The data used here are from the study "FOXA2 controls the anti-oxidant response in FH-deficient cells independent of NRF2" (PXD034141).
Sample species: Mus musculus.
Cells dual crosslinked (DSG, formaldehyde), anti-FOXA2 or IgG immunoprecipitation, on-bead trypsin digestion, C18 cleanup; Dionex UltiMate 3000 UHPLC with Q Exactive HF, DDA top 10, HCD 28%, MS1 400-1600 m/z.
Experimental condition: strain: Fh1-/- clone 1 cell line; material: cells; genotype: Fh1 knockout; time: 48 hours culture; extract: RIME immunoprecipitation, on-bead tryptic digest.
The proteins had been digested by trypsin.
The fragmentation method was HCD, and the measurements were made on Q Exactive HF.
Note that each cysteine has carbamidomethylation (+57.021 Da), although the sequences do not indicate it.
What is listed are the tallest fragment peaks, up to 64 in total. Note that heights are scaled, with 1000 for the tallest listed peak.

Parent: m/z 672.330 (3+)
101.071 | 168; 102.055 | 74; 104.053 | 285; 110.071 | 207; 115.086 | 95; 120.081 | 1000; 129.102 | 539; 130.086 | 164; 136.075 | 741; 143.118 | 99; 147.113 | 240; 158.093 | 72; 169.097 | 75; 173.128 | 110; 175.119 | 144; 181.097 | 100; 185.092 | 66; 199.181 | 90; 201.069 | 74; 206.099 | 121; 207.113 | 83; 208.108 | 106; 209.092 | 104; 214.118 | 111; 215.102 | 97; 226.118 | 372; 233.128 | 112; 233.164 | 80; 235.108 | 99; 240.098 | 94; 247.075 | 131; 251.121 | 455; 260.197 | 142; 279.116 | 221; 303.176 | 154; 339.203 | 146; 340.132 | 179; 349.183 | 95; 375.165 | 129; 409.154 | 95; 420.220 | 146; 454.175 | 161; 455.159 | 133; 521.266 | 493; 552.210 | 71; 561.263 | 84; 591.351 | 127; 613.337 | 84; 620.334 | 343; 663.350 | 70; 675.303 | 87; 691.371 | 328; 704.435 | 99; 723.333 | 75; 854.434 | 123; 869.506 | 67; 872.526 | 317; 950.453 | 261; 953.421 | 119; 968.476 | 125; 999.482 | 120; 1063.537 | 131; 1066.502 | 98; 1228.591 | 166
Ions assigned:
175.119 → y1 +R
349.183 → y3 +SS
420.220 → y4 +A
521.266 → y5 +T
620.334 → y6 +V
691.371 → y7 +A
854.434 → y8 +Y
968.476 → y9 +N
1228.591 → y11 +PY
215.102 → b2 +VD
158.093 → y1-NH3
339.203 → internal PQL
375.165 → internal PYN
101.071 → immonium Q
120.081 → immonium F
136.075 → immonium Y
Rank 1: VDFSPQLPYNYAVTASSR
P(correct): 0.99
Modified residues: none; Molecular formula: C91H135N23O29; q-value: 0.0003; From protein: U3 small nucleolar RNA-associated protein 15 homolog (Utp15, Q8C7V3); Position in protein: 44-61; Observed mass: 2013.968 Da; Order taken from the database: V1-D2, F3-L7, P8-Y9